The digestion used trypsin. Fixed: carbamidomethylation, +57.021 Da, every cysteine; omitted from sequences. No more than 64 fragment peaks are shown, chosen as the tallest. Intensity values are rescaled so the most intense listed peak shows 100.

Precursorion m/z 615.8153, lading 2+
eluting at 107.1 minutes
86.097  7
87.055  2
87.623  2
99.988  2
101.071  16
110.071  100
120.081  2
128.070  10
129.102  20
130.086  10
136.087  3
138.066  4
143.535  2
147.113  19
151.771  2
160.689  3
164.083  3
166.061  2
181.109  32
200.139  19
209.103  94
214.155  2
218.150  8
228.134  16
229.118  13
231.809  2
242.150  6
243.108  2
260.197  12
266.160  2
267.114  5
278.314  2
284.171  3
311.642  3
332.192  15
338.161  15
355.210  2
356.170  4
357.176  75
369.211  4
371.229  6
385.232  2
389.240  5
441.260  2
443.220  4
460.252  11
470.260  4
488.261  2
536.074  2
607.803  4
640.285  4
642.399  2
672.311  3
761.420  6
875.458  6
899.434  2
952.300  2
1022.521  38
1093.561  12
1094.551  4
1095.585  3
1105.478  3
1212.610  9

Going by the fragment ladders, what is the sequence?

The precursor ion (m/z 615.8153, charge 2+) has a neutral mass of 1229.616 Da.

y series from the C-terminal end, starting value H2O + H+ (19.018):
y1 147.113: +128.095 = K
y2 218.150: +71.037 = A
y3 332.192: +114.042 = N
y4 460.252: +128.060 = Q
y 761.420: +301.168 = an open gap
y 875.458: +114.038 = N
y 1022.521: +147.063 = F
y 1093.561: +71.040 = A
From the last y ion up to MH+: 137.06 = H

b ions: N-terminus first, starting mass one proton (1.007):
b2 209.103: +208.096 = a mass that would fit A + H
b3 356.170: +147.067 = F
b 899.434: +543.264 = an open gap
Delta mass, final b ion to full peptide (MH+ minus water): 313.18 = an open gap

The steps fix HAFN[301.168 Da]QNAK, where a mass stands for residues that they leave open.

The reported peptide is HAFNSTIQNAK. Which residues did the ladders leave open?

STI accounts for the 301.168 gap (calc. 301.164).
Its calculated mass is 1229.615 Da, and the precursor gives 1229.616.

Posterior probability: 99%
What each peak is: 147.113 (y1), 218.150 (y2), 332.192 (y3), 460.252 (y4), 761.420 (y7), 875.458 (y8), 1022.521 (y9), 1093.561 (y10), 209.103 (b2), 356.170 (b3), 899.434 (b8), 129.102 (y1-18), 130.086 (y1-17), 200.139 (y2-18), 443.220 (y4-17), 338.161 (b3-18), 640.285 (b6-18), 181.109 (a2), 214.155 (internal IQ-28), 242.150 (internal IQ), 243.108 (internal QN), 86.097 (immonium L/I), 87.055 (immonium N), 101.071 (immonium Q), 110.071 (immonium H), 120.081 (immonium F)